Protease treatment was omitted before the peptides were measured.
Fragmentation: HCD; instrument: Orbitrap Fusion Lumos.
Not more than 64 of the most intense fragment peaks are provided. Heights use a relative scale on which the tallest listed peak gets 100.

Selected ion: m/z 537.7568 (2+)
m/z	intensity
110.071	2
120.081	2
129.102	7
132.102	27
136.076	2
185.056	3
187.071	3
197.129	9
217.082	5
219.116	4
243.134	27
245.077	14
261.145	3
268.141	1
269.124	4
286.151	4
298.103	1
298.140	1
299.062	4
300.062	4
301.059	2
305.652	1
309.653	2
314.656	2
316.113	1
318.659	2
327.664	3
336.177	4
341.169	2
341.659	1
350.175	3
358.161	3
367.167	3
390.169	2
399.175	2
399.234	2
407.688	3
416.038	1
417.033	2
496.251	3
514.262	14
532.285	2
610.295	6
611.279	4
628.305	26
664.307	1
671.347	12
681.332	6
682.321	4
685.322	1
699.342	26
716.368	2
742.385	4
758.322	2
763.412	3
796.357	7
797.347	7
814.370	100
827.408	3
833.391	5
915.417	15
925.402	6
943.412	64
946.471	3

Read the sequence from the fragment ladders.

The uncharged mass of the precursor at m/z 537.7568 (2+) is 1073.499 Da.

Here is the b series, read from the N-terminus and starting from a proton (1.007):
b2 286.151: +285.144 = perhaps E + R, or V + W (order unknown)
b3 399.234: +113.083 = L/I
b4 514.262: +115.028 = D
b5 628.305: +114.043 = N
b6 699.342: +71.037 = A
b7 814.370: +115.028 = D
b8 943.412: +129.042 = E
Remaining mass between the last b ion and MH+ - H2O: 113.08 = L/I

The steps fix <285.144>LDNADEL, where a mass stands for residues that they leave open. Each L may be isoleucine.

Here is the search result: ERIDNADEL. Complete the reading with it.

285.144: ER, 285.144 by calculation
Calculated mass 1073.499 Da; observed 1073.499 Da.

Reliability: 99%
Ions assigned: y1 = 132.102, int(AD) = 187.071, int(DE-CO) = 217.082, y2-H2O = 243.134, int(DE) = 245.077, y2 = 261.145, b2-H2O = 268.141, b2-NH3 = 269.124, b2 = 286.151, int(ADE-H2O) = 298.103, b5-H2O++ = 305.652, b5++ = 314.656, int(ADE) = 316.113, b6-H2O++ = 341.169, b6-NH3++ = 341.659, b6++ = 350.175, y3-H2O = 358.161, b7-NH3++ = 399.175, b3 = 399.234, b7++ = 407.688, b4-H2O = 496.251, b4 = 514.262, b5-H2O = 610.295, b5-NH3 = 611.279, b5 = 628.305, a6 = 671.347, b6-H2O = 681.332, b6-NH3 = 682.321, b6 = 699.342, b7-H2O = 796.357, b7-NH3 = 797.347, b7 = 814.370, a8 = 915.417, b8-H2O = 925.402, b8 = 943.412